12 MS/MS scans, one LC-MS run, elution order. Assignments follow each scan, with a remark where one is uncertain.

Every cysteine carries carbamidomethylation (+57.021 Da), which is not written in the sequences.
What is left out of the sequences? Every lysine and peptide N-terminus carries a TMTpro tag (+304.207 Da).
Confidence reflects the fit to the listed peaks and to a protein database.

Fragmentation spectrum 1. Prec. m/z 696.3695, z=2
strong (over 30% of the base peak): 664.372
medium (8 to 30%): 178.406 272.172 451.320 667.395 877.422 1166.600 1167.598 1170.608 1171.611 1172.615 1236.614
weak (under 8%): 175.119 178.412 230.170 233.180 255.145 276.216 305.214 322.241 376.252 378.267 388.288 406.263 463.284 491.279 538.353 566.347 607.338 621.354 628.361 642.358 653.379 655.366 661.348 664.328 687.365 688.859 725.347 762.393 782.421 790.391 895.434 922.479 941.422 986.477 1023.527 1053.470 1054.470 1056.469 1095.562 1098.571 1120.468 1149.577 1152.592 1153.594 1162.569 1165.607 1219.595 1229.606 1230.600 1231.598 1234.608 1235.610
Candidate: ADM[Oxidation]TDSK, probability 85%; or other, probability 15%
Marked peaks: 451.320 (y1), 538.353 (y2), 653.379 (y3), 376.252 (b1), 491.279 (b2), 941.422 (b6), 790.391 (b5-CH4SO), 877.422 (b6-CH4SO), 463.284 (a2), 664.372 (prec-CH4SO^2), 687.365 (prec-H2O^2), 305.214 (intact tag)

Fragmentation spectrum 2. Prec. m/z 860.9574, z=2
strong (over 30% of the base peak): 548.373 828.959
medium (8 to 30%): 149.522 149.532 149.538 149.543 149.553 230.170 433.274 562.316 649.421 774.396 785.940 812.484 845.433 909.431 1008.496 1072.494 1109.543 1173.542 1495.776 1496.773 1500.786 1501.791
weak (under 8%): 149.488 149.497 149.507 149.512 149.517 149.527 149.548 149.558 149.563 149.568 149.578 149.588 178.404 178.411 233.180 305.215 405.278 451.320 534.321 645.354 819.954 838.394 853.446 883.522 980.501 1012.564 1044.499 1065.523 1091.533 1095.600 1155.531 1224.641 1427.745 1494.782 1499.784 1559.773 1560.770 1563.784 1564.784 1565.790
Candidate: QEM[Oxidation]EAYTPK, probability 99%
Marked peaks: 451.320 (y1), 548.373 (y2), 649.421 (y3), 812.484 (y4), 883.522 (y5), 1012.564 (y6), 433.274 (b1), 562.316 (b2), 838.394 (b4), 909.431 (b5), 1072.494 (b6), 1173.542 (b7), 1095.600 (y7-CH4SO), 1224.641 (y8-CH4SO), 645.354 (b3-CH4SO), 774.396 (b4-CH4SO), 845.433 (b5-CH4SO), 1008.496 (b6-CH4SO), 1109.543 (b7-CH4SO), 1155.531 (b7-H2O), 405.278 (a1), 534.321 (a2), 1044.499 (a6), 828.959 (prec-CH4SO^2), 305.215 (intact tag)

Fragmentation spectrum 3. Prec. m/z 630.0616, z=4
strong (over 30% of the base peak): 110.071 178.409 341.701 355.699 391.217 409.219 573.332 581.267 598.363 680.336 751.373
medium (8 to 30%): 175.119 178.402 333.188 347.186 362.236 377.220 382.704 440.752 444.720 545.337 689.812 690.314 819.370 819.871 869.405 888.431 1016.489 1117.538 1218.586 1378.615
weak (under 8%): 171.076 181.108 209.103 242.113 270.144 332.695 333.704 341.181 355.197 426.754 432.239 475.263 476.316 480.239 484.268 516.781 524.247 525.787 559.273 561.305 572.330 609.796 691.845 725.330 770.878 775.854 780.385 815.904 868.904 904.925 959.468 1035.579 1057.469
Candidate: GPNHAVSTACTTGAHAVGDSFR, probability 99%
Marked peaks: 175.119 (y1), 409.219 (y3), 524.247 (y4), 581.267 (y5), 680.336 (y6), 751.373 (y7), 888.431 (y8), 444.720 (y8^2), 959.468 (y9), 480.239 (y9^2), 1016.489 (y10), 1117.538 (y11), 559.273 (y11^2), 1218.586 (y12), 609.796 (y12^2), 1378.615 (y13), 689.812 (y13^2), 725.330 (y14^2), 775.854 (y15^2), 819.370 (y16^2), 868.904 (y17^2), 362.236 (b1), 573.332 (b3), 355.699 (b4^2), 391.217 (b5^2), 440.752 (b6^2), 484.268 (b7^2), 347.186 (b4-NH3^2), 382.704 (b5-NH3^2), 432.239 (b6-NH3^2), 475.263 (b7-H2O^2), 525.787 (b8-H2O^2), 561.305 (b9-H2O^2), 691.845 (b11-H2O^2), 770.878 (b13-H2O^2), 545.337 (a3), 181.108 (int HA-CO), 209.103 (int HA), 110.071 (Imm-H), 690.314 (y13^2+i), 819.871 (y16^2+i), 869.405 (y17^2+i)

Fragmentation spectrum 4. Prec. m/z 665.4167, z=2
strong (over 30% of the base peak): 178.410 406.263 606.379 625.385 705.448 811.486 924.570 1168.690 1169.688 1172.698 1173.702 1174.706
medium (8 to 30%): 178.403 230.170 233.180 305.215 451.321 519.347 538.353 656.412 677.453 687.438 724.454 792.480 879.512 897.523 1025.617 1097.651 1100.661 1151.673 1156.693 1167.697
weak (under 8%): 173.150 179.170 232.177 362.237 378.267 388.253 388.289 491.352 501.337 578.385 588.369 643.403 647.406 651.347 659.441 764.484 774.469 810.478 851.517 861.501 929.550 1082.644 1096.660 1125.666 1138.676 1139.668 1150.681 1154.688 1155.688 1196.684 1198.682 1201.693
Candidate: TLSVSSK, probability 99%
Marked peaks: 451.321 (y1), 538.353 (y2), 625.385 (y3), 724.454 (y4), 811.486 (y5), 924.570 (y6), 406.263 (b1), 519.347 (b2), 606.379 (b3), 705.448 (b4), 792.480 (b5), 879.512 (b6), 501.337 (b2-H2O), 588.369 (b3-H2O), 687.438 (b4-H2O), 774.469 (b5-H2O), 861.501 (b6-H2O), 378.267 (a1), 491.352 (a2), 578.385 (a3), 677.453 (a4), 764.484 (a5), 851.517 (a6), 656.412 (prec-H2O^2), 305.215 (intact tag)

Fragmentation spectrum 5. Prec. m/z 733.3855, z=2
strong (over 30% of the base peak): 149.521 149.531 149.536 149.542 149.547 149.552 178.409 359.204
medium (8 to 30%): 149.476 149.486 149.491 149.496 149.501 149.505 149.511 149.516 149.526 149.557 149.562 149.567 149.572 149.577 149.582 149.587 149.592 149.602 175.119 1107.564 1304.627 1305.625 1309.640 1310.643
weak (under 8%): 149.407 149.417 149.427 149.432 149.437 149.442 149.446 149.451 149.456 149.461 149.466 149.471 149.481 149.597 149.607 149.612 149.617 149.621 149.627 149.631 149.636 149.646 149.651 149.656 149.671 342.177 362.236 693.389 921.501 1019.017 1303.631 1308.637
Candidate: GPFSVEADPSR, probability 90%
Marked peaks: 175.119 (y1), 359.204 (y3), 362.236 (b1), 693.389 (b4), 921.501 (b6), 1107.564 (b8), 342.177 (y3-NH3)

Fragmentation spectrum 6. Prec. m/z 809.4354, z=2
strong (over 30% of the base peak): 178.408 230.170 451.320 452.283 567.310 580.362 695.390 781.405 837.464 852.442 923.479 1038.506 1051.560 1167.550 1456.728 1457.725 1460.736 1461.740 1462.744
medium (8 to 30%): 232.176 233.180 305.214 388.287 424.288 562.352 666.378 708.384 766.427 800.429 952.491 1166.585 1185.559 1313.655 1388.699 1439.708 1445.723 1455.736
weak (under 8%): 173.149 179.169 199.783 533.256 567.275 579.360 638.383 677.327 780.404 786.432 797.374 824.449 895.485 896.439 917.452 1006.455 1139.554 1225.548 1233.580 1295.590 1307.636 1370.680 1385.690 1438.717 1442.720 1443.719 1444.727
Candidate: FDVDAADEK, probability 99%
Marked peaks: 451.320 (y1), 580.362 (y2), 695.390 (y3), 766.427 (y4), 837.464 (y5), 952.491 (y6), 1051.560 (y7), 1166.585 (y8), 452.283 (b1), 567.310 (b2), 666.378 (b3), 781.405 (b4), 852.442 (b5), 923.479 (b6), 1038.506 (b7), 1167.550 (b8), 562.352 (y2-H2O), 424.288 (a1), 638.383 (a3), 824.449 (a5), 895.485 (a6), 1139.554 (a8), 800.429 (prec-H2O^2), 305.214 (intact tag)

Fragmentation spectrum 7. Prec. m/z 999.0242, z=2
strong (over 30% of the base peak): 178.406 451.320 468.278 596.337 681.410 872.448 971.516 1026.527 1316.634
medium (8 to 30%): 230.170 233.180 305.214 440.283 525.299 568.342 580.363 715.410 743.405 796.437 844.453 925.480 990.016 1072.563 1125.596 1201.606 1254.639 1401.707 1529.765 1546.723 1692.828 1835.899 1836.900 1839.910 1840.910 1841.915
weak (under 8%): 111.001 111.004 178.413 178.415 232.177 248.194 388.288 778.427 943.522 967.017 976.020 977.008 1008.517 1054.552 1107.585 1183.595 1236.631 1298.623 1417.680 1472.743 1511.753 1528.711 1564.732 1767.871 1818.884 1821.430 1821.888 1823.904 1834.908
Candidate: YGAFEVTEDTEK, probability 99%
Marked peaks: 451.320 (y1), 580.363 (y2), 681.410 (y3), 796.437 (y4), 925.480 (y5), 1026.527 (y6), 1125.596 (y7), 1254.639 (y8), 1401.707 (y9), 1472.743 (y10), 1529.765 (y11), 468.278 (b1), 525.299 (b2), 596.337 (b3), 743.405 (b4), 872.448 (b5), 971.516 (b6), 1072.563 (b7), 1201.606 (b8), 1316.634 (b9), 1417.680 (b10), 1546.723 (b11), 778.427 (y4-H2O), 1008.517 (y6-H2O), 1107.585 (y7-H2O), 1236.631 (y8-H2O), 1511.753 (y11-H2O), 1054.552 (b7-H2O), 1183.595 (b8-H2O), 1298.623 (b9-H2O), 1528.711 (b11-H2O), 440.283 (a1), 568.342 (a3), 715.410 (a4), 844.453 (a5), 943.522 (a6), 990.016 (prec-H2O^2), 305.214 (intact tag)

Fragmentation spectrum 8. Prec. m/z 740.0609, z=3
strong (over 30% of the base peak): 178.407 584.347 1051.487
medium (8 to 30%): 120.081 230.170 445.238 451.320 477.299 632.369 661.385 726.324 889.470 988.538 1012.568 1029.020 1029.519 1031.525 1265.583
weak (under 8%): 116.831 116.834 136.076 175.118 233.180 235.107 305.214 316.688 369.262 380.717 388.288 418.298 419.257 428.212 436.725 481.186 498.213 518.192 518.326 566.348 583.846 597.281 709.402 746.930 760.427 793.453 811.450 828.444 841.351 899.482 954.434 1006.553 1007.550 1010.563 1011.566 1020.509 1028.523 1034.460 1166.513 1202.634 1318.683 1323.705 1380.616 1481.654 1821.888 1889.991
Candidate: KTDVDPLDEVCYR, probability 99%
Marked peaks: 175.118 (y1), 498.213 (y3), 597.281 (y4), 726.324 (y5), 841.351 (y6), 954.434 (y7), 1051.487 (y8), 1166.513 (y9), 1265.583 (y10), 1380.616 (y11), 1481.654 (y12), 369.262 (b1^2), 477.299 (b3^2), 584.347 (b5^2), 746.930 (b8^2), 811.450 (b9^2), 481.186 (y3-NH3), 1034.460 (y8-NH3), 136.076 (Imm-Y), 305.214 (intact tag)

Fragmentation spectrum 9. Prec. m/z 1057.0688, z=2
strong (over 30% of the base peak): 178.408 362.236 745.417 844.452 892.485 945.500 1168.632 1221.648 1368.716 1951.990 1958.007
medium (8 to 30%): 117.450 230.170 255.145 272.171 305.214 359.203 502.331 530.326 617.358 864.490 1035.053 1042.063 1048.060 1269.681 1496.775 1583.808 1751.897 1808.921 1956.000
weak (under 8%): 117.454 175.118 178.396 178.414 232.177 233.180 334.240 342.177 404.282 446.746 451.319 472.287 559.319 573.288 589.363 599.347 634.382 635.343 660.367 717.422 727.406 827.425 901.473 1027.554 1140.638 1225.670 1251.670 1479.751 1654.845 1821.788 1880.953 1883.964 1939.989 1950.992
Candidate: GPASQFYITPSTSLSPR, probability 99%
Marked peaks: 175.118 (y1), 272.171 (y2), 359.203 (y3), 472.287 (y4), 559.319 (y5), 660.367 (y6), 844.452 (y8), 945.500 (y9), 1221.648 (y11), 1368.716 (y12), 1496.775 (y13), 1583.808 (y14), 1654.845 (y15), 1751.897 (y16), 362.236 (b1), 530.326 (b3), 617.358 (b4), 745.417 (b5), 892.485 (b6), 1168.632 (b8), 1269.681 (b9), 255.145 (y2-NH3), 342.177 (y3-NH3), 827.425 (y8-NH3), 1479.751 (y13-NH3), 599.347 (b4-H2O), 727.406 (b5-H2O), 1251.670 (b9-H2O), 334.240 (a1), 502.331 (a3), 589.363 (a4), 717.422 (a5), 864.490 (a6), 1140.638 (a8), 1048.060 (prec-H2O^2), 573.288 (int PSTSLS), 305.214 (intact tag)

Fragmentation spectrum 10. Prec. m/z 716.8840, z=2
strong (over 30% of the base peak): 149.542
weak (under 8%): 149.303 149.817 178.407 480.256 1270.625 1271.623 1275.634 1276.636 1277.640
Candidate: CVLFETFGR, probability 60%; or other, probability 40%
Marked peaks: 480.256 (y4)

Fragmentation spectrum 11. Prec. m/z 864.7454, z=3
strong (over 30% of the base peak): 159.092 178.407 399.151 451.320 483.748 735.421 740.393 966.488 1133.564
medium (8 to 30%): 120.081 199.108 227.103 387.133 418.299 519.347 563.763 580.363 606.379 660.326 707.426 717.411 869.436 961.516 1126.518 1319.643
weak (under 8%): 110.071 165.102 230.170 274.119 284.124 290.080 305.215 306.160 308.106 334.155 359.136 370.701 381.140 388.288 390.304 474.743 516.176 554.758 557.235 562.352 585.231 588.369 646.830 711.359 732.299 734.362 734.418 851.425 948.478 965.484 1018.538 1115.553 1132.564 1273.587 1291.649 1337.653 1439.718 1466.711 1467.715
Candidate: LTSEPEGDWFCPECEK, probability 99%
Marked peaks: 451.320 (y1), 580.363 (y2), 740.393 (y3), 370.701 (y3^2), 869.436 (y4), 966.488 (y5), 483.748 (y5^2), 1126.518 (y6), 563.763 (y6^2), 1273.587 (y7), 418.299 (b1), 519.347 (b2), 606.379 (b3), 735.421 (b4), 961.516 (b6), 1018.538 (b7), 1133.564 (b8), 1319.643 (b9), 1466.711 (b10), 562.352 (y2-H2O), 851.425 (y4-H2O), 948.478 (y5-H2O), 474.743 (y5-H2O^2), 554.758 (y6-H2O^2), 588.369 (b3-H2O), 717.411 (b4-H2O), 1115.553 (b8-H2O), 390.304 (a1), 707.426 (a4), 1291.649 (a9), 199.108 (int EP-CO), 227.103 (int EP), 284.124 (int PEG), 290.080 (int EC), 306.160 (int WF-CO), 308.106 (int FC), 334.155 (int WF), 359.136 (int GDW), 387.133 (int CPE), 399.151 (int PEGD), 516.176 (int PECE), 585.231 (int PEGDW), 732.299 (int PEGDWF), 120.081 (Imm-F), 159.092 (Imm-W), 305.215 (intact tag), 1467.715 (b10+i)

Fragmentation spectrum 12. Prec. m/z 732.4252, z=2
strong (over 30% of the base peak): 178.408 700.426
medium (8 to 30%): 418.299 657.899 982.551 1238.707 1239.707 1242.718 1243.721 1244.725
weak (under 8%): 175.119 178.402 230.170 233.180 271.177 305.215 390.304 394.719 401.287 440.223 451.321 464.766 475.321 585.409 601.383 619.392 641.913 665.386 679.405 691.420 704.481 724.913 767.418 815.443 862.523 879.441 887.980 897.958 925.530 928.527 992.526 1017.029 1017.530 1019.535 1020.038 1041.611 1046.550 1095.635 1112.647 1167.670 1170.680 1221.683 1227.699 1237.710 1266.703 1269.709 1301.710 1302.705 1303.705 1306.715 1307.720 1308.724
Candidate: LGPCM[Oxidation]LLALR, probability 90%
Marked peaks: 175.119 (y1), 585.409 (y5), 1046.550 (y9), 418.299 (b1), 475.321 (b2), 879.441 (b5), 992.526 (b6), 271.177 (y2-NH3), 925.530 (y8-CH4SO), 982.551 (y9-CH4SO), 815.443 (b5-CH4SO), 928.527 (b6-CH4SO), 1041.611 (b7-CH4SO), 1112.647 (b8-CH4SO), 390.304 (a1), 700.426 (prec-CH4SO^2), 305.215 (intact tag)

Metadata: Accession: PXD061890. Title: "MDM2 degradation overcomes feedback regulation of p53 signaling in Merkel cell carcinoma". The biological source of the sample is Homo sapiens. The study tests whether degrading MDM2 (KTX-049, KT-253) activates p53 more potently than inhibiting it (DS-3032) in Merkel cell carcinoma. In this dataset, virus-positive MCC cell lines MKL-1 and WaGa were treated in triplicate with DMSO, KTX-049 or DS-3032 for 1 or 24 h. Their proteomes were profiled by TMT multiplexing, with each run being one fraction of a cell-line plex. Proteins were digested with trypsin. Instrument: Orbitrap Fusion Lumos; fragmentation: HCD.